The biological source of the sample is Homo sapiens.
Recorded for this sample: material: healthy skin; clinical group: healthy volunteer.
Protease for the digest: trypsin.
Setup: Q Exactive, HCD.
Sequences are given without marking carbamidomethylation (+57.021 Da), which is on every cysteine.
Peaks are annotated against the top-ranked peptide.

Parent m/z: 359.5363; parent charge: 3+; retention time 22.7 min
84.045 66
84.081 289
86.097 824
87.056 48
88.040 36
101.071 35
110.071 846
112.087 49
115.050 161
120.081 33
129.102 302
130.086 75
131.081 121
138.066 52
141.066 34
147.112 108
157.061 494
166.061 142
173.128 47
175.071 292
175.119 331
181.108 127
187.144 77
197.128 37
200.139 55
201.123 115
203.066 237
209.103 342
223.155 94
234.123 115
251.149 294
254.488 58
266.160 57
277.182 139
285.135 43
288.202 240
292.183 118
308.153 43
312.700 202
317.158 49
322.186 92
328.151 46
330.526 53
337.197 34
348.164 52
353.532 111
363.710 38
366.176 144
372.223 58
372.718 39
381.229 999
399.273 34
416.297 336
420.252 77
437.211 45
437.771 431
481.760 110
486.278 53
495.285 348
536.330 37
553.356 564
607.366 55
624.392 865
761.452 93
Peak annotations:
381.229  y6 2+
624.392  y5
110.071  H immonium
86.097  L/I immonium
553.356  y4
437.771  y7 2+
495.285  y8 2+
209.103  internal HA
129.102  y1-H2O
251.149  internal LH
175.071  a2
84.081  K-NH3 immonium
203.066  b2
312.700  y5 2+
366.176  internal DLH
277.182  y4 2+
181.108  internal HA-CO
292.183  y7 3+
353.532  precursor-H2O 3+
147.112  y1
223.155  internal LH-CO
761.452  y6
322.186  internal LHA
130.086  y1-NH3
254.488  y6 3+
607.366  y5-NH3
330.526  y8 3+
486.278  y8-H2O 2+
112.087  R-NH3 immonium
437.211  internal DLHA
372.718  y6-NH3 2+
536.330  y4-NH3
88.040  D immonium
Putative peptide: SDLHALHRK
Probability: 0.60
Not ruled out: SDHLALHRK (prob. 0.10); none of these (prob. 0.30)
Measured neutral mass: 1075.587 Da